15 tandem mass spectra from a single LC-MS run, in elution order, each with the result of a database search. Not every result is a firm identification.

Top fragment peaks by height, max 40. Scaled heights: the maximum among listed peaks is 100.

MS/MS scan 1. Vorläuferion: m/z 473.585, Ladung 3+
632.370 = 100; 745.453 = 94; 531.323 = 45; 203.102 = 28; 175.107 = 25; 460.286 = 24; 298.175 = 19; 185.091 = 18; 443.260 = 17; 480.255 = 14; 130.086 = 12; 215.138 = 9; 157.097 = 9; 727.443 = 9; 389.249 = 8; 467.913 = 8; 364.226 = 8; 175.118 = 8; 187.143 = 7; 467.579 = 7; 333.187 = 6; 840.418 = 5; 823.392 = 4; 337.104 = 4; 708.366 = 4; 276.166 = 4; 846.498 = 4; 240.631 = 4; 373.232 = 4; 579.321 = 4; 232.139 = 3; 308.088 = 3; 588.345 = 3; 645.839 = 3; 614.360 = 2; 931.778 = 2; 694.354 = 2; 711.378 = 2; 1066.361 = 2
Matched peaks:
175.118 → y1
232.139 → y2
240.631 → y4++
333.187 → y3
467.579 → precursor-H2O+++
467.913 → precursor-H2O+++ 13C
480.255 → y4
579.321 → y5
645.839 → y11++
694.354 → b6-NH3
708.366 → y6
711.378 → b6
823.392 → b7-NH3
840.418 → b7
Peptide call: QSRPIEEVFTGR
Probability: 0.90
PTMs: none; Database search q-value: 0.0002; Species: Mycolicibacterium smegmatis
Probable co-eluting peptide: TTLTAALTR (2+), giving b2 203.102, y2 276.166, y3 389.249, y4 460.286, y5 531.323, y6 632.370, y7 745.453, y8 846.498

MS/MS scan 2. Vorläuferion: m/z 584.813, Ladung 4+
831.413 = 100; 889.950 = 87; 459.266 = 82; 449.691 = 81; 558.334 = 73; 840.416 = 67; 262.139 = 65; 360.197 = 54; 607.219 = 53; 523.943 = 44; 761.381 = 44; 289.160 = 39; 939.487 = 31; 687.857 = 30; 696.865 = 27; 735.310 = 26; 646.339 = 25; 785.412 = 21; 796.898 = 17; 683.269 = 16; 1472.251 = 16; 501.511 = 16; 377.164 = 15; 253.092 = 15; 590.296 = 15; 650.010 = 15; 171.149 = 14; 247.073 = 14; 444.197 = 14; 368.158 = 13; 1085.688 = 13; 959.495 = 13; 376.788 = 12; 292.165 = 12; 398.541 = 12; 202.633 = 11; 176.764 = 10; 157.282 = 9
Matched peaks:
289.160 → y3
360.197 → y4
459.266 → y5
558.334 → y6
646.339 → b12++
687.857 → b13-H2O++
696.865 → b13++
761.381 → b14++
796.898 → b15++
831.413 → b16-H2O++
840.416 → b16++
889.950 → b17++
939.487 → b18++
Peptide call: REPAVAGDRPELTEASVVVAGGR
Probability: 0.90
PTMs: none; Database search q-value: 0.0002; Species: Mycolicibacterium smegmatis

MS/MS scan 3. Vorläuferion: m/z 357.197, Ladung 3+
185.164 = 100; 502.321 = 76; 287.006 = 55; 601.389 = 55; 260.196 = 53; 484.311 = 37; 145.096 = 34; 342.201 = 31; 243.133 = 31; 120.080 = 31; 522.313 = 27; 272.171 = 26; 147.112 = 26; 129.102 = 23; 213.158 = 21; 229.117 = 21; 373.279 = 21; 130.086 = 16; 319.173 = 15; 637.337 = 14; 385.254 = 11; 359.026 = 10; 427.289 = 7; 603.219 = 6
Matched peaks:
120.080 → imm. F
145.096 → a2
272.171 → y2
319.173 → y5++
385.254 → y3
522.313 → y4
637.337 → y5
Peptide call: TAFLDHIPR
Probability: 0.99
PTMs: none; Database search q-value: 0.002; Species: Mycolicibacterium smegmatis

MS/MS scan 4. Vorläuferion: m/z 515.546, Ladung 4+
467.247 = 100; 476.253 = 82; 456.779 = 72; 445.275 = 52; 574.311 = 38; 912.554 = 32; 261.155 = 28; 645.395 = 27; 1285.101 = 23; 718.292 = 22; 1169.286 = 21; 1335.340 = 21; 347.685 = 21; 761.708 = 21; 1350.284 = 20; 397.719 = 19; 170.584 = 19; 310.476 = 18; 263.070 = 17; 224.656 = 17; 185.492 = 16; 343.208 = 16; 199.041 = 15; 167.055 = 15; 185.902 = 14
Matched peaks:
261.155 → y3
347.685 → b6++
445.275 → y5
456.779 → y10++
467.247 → b9-H2O++
476.253 → b9++
574.311 → b11++
645.395 → y7
912.554 → y10
Peptide call: LSREHAVASPVPGLTVIAGGK
Probability: 0.90
PTMs: none; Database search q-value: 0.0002

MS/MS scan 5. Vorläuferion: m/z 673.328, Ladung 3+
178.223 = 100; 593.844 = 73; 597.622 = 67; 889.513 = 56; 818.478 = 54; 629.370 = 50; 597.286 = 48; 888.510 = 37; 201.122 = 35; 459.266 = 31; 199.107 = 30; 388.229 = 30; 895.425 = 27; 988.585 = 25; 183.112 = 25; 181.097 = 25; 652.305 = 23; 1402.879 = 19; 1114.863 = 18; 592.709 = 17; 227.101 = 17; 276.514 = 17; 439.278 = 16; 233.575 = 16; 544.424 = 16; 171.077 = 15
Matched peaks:
201.122 → a2
388.229 → y4
459.266 → y5
597.286 → y17+++
597.622 → y17+++ 13C
629.370 → y7
895.425 → y17++
Peptide call: EVPEGTDHLTYM[Oxidation]GLAAAAR
Probability: 0.60

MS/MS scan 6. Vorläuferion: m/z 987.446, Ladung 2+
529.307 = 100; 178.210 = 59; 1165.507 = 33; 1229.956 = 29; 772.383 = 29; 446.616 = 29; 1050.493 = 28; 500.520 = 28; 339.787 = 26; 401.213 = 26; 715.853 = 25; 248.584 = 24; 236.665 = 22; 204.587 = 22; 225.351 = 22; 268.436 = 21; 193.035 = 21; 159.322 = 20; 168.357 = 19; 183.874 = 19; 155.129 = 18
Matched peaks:
529.307 → y4
772.383 → y7
1050.493 → y9
1165.507 → y10
Peptide call: IAFADGSFDYDGADPERK
Probability: 0.60

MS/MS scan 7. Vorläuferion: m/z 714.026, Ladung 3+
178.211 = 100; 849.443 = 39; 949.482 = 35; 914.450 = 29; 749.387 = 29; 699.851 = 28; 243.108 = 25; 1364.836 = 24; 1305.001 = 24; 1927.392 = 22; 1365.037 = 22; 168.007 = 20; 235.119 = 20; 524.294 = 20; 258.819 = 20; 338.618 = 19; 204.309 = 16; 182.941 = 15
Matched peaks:
243.108 → b2
699.851 → y11++
749.387 → y6
849.443 → y14++
949.482 → y16++
Peptide call: NQAESLVYQTEKFVAEQR
Probability: 0.60

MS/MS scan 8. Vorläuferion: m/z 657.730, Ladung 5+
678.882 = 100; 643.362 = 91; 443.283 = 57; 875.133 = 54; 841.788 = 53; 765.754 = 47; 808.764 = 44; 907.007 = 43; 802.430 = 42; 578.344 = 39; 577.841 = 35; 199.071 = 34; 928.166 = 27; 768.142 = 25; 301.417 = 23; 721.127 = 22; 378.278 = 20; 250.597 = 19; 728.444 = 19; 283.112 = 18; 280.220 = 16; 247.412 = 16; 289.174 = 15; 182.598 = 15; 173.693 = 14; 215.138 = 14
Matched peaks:
199.071 → b2-H2O
215.138 → internal-LT
577.841 → y10++
578.344 → y10++ 13C
643.362 → y11++
678.882 → y12++
728.444 → y6
875.133 → y23+++
907.007 → y16++
Peptide call: ESDGDGTTVESEHKLTEIAMGVRNPVMLIR
Probability: 0.60

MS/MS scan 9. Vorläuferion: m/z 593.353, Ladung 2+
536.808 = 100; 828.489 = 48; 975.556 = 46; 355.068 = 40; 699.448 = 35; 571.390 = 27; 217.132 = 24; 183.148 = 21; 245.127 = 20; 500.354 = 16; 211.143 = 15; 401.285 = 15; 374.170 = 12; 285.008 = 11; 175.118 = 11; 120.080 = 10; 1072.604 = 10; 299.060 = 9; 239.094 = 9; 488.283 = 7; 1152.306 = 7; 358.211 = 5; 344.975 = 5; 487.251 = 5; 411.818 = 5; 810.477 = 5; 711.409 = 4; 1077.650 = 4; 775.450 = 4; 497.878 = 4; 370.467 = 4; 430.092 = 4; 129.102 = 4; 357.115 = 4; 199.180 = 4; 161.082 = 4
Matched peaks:
120.080 → imm. F
175.118 → y1
183.148 → a2
211.143 → b2
217.132 → internal-PF-CO
245.127 → internal-PF
358.211 → b3
374.170 → internal-PFE
401.285 → y3
487.251 → b4
488.283 → y8++
500.354 → y4
536.808 → y9++
571.390 → y5
699.448 → y6
810.477 → y7-H2O
828.489 → y7
975.556 → y8
1072.604 → y9
Peptide call: LPFEQAVLLR
Probability: 0.99
PTMs: none; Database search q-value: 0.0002; Species: Mycolicibacterium smegmatis

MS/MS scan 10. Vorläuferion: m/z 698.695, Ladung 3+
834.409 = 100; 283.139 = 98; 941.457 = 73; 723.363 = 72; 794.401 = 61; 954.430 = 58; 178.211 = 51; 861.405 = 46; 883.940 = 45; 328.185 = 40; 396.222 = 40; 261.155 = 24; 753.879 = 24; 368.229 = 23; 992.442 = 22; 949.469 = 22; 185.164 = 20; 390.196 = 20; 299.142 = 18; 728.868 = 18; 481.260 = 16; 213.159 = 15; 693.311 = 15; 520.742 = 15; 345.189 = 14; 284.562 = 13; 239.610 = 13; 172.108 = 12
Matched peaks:
185.164 → a2
213.159 → b2
328.185 → b3
834.409 → y14++
883.940 → y15++
941.457 → y16++
Peptide call: LVDVPDLGYFATDRPYPR
Probability: 0.60

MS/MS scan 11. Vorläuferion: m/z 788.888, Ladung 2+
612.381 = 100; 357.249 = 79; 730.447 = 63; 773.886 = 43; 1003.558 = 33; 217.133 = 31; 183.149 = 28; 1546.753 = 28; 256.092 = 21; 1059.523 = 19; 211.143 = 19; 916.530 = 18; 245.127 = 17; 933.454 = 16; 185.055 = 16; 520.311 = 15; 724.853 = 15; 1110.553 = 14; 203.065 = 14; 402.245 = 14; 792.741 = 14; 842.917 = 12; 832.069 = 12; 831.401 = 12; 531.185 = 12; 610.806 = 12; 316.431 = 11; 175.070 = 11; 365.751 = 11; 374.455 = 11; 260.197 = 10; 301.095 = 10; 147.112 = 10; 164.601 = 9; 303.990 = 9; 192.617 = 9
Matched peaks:
147.112 → y1
175.070 → a2
185.055 → b2-H2O
203.065 → b2
256.092 → b3-H2O
260.197 → y2
357.249 → y3
520.311 → y4
730.447 → y6
916.530 → y7
1003.558 → y8
Peptide call: DSADGGASWPLYPLK
Probability: 0.99
PTMs: none; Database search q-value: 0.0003; Species: Mycolicibacterium smegmatis

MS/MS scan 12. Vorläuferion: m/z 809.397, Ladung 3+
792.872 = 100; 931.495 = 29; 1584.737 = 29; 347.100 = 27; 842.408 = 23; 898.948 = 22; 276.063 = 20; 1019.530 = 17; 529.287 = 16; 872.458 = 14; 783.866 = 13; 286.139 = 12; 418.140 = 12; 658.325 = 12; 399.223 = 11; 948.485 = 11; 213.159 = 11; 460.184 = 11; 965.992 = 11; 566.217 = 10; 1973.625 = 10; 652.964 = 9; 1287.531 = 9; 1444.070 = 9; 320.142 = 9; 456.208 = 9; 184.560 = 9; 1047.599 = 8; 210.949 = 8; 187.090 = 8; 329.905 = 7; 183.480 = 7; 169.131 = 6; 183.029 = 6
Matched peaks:
213.159 → internal-VL
276.063 → internal-C[Carbamidomethyl]D
286.139 → internal-DAV
347.100 → internal-AC[Carbamidomethyl]D
399.223 → internal-DAVL
418.140 → internal-AC[Carbamidomethyl]DA
460.184 → b4
529.287 → y4
566.217 → internal-PTDDH
658.325 → y5
783.866 → y13-H2O++
792.872 → y13++
842.408 → y14++
872.458 → y7
898.948 → y15++
948.485 → y16++
1019.530 → y8
1584.737 → y13
Peptide call: IAC[Carbamidomethyl]DAVLVPTDDHFTIEAPWR
Probability: 0.90
PTMs: carbamidomethylation on C3; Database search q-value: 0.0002; Species: Mycolicibacterium smegmatis

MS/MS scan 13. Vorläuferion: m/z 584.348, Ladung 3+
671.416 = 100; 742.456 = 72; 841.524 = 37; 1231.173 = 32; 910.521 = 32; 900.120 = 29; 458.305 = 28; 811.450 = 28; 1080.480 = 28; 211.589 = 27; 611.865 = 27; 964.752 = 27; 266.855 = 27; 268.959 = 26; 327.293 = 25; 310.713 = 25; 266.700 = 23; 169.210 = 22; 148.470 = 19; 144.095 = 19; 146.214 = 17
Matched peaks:
458.305 → y4
671.416 → y7
742.456 → y8
811.450 → b9
841.524 → y9
910.521 → b10
Peptide call: WVGLAGVAGVVAGGVLVAR
Probability: 0.90
PTMs: none; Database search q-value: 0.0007; Species: Mycolicibacterium smegmatis

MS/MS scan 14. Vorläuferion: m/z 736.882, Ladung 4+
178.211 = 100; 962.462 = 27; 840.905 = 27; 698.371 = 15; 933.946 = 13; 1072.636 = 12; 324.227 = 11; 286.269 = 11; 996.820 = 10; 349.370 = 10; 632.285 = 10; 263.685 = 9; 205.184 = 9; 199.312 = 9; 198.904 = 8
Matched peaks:
324.227 → internal-PIL
698.371 → b7
840.905 → y15++
933.946 → y16++
962.462 → y17++
Peptide call: EVAEVVAPILGWSVEDVDREVATYAAR
Probability: 0.60

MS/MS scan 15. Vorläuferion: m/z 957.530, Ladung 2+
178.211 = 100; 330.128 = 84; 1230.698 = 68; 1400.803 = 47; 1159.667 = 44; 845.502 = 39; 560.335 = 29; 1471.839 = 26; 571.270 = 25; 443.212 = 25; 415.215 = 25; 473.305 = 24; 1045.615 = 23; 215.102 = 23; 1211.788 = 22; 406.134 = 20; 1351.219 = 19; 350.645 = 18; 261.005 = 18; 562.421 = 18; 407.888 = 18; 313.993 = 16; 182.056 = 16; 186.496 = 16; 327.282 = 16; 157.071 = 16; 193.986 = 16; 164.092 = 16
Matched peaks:
215.102 → b2
330.128 → b3
415.215 → a4
443.212 → b4
473.305 → y5
560.335 → y6
571.270 → b6
845.502 → y9
1045.615 → y11
1159.667 → y12
1230.698 → y13
1400.803 → y15
1471.839 → y16
Peptide call: DVDLAGLANSLATLSGGLVK
Probability: 0.99
PTMs: none; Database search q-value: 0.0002

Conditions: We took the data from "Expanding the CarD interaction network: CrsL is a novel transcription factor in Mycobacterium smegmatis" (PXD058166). This one is from Mycolicibacterium smegmatis. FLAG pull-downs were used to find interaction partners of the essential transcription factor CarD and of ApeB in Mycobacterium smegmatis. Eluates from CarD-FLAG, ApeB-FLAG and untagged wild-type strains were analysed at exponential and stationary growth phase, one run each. Protease: trypsin. Data were collected with HCD fragmentation on Orbitrap Fusion Lumos.